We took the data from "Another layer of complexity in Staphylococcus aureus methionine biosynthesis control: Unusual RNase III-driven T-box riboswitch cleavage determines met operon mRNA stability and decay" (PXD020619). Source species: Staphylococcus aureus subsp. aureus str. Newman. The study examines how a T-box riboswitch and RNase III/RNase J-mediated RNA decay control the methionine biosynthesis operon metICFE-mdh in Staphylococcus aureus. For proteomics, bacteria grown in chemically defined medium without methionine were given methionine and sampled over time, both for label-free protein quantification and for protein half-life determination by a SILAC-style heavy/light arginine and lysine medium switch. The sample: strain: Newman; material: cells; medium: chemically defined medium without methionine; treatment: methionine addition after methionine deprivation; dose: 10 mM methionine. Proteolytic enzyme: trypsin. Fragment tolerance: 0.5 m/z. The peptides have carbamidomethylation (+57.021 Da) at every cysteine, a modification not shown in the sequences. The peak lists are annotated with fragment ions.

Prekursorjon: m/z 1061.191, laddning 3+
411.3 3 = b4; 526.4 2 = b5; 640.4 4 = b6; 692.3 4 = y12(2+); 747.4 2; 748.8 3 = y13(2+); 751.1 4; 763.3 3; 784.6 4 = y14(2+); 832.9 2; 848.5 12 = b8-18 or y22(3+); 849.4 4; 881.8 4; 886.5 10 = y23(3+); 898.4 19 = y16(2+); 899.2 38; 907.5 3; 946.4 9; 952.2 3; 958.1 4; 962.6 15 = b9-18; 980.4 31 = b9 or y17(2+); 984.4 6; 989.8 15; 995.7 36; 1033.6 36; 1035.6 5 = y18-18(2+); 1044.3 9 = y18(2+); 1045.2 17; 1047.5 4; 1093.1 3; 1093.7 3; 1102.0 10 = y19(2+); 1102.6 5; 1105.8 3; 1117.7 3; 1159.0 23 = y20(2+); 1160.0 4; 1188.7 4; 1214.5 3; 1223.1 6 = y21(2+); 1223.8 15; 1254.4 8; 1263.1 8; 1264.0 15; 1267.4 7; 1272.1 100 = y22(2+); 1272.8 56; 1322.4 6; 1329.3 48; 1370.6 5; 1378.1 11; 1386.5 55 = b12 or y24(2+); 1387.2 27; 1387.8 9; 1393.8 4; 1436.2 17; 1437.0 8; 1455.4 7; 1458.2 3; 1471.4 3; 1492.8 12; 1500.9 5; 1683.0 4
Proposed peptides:
1) VVLVDNPENNEYPMAINSTNK[Label:13C(6)15N(2)]DEVFVGR[Label:13C(6)15N(4)]: 90%
Mods: a heavy SILAC label on K21 and a heavy SILAC label on R28
Matched intensity: 39%
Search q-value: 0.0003
From protein: Aspartate-semialdehyde dehydrogenase (asd, A0A0H3KGC8)
Location: 260-287
Observed mass: 3180.551 Da
Order taken from the database: V1-V4, E11-Y12, P13-M14, N17-R28